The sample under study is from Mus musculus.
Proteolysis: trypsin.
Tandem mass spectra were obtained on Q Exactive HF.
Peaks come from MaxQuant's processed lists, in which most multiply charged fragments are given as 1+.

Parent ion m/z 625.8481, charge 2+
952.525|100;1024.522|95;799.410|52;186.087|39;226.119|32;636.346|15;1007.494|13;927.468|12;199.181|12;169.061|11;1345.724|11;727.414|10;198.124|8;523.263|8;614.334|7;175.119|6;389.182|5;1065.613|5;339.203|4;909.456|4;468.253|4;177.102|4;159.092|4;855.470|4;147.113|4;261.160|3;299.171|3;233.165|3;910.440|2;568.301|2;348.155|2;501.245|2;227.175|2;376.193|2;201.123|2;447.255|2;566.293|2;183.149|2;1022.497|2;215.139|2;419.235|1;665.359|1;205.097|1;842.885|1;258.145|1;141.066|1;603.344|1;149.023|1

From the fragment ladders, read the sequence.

Precursor neutral mass is 1249.682 Da (m/z 625.8481, charge state 2+).

The y ladder begins at 19.018 (water plus a proton) and is read from the C-terminus:
y1 175.119: +156.101 = R
y3 501.245: +326.126 = perhaps Y + Y
y4 614.334: +113.089 = L/I
y5 727.414: +113.080 = L/I
y6 855.470: +128.056 = Q
y7 952.525: +97.055 = P
y8 1065.613: +113.088 = L/I
Beyond the last y ion, up to the whole peptide (MH+): 185.08 = a gap, perhaps A + N, or G + Q

b ions: N-terminus first, starting mass one proton (1.007):
b2 186.087: +185.080 = a gap, perhaps A + N, or G + Q
b3 299.171: +113.084 = L/I

So far the sequence reads [185.080]LPQLL[326.126]R, with masses in place of the unread parts. Any L could be I.

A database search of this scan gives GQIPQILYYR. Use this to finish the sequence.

The gap of 185.080 is GQ, calculated 185.080.
The gap of 326.126 is YY, calculated 326.127.
Calculated mass 1249.682 Da; observed 1249.682 Da.

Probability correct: 0.99
Interpreted peaks: 175.119 y1 | 501.245 y3 | 614.334 y4 | 727.414 y5 | 855.470 y6 | 952.525 y7 | 1065.613 y8 | 186.087 b2 | 299.171 b3 | 468.253 y7-NH3 2+ | 169.061 b2-NH3 | 339.203 int QIP
Probable co-eluting peptide: ILPQYIFNSR/2 at m/z 625.85, with 227.175 b2 | 376.193 y3 | 523.263 y4 | 636.346 y5 | 799.410 y6 | 927.468 y7 | 1024.522 y8